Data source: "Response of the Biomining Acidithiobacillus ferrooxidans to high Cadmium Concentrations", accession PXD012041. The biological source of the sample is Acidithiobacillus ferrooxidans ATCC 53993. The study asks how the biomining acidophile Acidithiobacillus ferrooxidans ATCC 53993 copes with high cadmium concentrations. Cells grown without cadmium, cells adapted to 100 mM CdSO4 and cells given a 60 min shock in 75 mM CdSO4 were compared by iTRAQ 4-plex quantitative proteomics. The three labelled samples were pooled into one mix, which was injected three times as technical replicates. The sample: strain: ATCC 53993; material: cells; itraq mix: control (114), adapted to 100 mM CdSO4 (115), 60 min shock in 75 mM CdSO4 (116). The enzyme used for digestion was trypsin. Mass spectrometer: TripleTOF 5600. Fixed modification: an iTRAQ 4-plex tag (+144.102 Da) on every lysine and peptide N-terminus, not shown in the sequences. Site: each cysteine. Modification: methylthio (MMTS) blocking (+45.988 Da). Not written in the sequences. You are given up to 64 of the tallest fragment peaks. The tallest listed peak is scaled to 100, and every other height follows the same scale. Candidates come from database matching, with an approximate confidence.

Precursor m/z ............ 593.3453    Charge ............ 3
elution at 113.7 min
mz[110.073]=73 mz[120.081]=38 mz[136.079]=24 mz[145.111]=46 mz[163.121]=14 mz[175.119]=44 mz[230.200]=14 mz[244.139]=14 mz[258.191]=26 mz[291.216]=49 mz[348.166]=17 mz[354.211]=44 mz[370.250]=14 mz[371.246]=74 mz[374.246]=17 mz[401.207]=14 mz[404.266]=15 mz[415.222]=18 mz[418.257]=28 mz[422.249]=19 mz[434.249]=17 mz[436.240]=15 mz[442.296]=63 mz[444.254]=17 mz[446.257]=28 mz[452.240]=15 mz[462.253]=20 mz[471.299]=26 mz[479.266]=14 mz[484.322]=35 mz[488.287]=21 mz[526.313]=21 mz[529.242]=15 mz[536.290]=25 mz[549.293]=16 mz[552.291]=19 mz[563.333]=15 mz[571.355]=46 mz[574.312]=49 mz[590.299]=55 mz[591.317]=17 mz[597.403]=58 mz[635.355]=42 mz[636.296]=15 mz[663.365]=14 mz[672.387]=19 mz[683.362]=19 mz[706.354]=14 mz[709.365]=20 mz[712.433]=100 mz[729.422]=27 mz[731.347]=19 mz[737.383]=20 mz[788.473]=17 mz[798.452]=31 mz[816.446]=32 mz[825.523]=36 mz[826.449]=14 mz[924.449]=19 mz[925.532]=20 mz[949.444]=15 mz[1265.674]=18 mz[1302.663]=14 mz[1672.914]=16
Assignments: 175.12 (y1); 371.25 (y3); 484.32 (y4); 597.40 (y5); 712.43 (y6); 825.52 (y7); 258.19 (b1); 571.36 (b4); 729.42 (b6); 816.45 (b7); 591.32 (b10^2); 354.21 (y3-17); 404.27 (y7-18^2); 798.45 (b7-18); 230.20 (a1); 110.07 (H immonium)
ID: ILAETGSHLDIIPVR 99%
Modified residues: only the fixed ones
Calculated monoisotopic mass: 1777.0220 Da
Explained intensity: 39%
Cleavages seen: 10 of 14
From protein: FAD-dependent oxidoreductase (DN052_15980, A0A2W1KBT0)
Species: Acidithiobacillus ferrooxidans
Measured neutral mass: 1777.014 Da
Residues whose order the peaks leave open: L2-E4, T5-G6, P13-V14